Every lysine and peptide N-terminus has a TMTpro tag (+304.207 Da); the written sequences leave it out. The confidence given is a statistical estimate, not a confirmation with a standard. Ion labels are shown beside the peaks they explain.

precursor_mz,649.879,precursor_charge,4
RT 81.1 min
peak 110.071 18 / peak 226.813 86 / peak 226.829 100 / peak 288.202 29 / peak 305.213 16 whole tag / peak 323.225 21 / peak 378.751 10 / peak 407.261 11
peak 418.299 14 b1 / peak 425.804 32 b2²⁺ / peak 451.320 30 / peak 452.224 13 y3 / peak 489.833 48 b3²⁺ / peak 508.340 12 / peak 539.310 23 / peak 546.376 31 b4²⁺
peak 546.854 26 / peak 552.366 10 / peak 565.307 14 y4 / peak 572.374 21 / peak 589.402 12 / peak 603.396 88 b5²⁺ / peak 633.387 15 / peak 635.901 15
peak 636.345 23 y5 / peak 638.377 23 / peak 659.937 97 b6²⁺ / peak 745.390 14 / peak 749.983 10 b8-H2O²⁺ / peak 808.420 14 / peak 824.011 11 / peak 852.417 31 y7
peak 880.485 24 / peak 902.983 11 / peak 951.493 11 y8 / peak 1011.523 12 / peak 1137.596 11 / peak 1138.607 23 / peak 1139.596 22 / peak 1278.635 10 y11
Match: IKQINLPTEVSEAIYNR (99%)
Mods: only the fixed ones
Elemental formula: C104[13C]14H196N26[15N]4O34
Intensity explained: 42%
Backbone bonds with an ion: 11 of 16
Measured neutral mass: 2595.487 Da

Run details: Protein digestion was performed with trypsin. Data were collected on Orbitrap Fusion Lumos.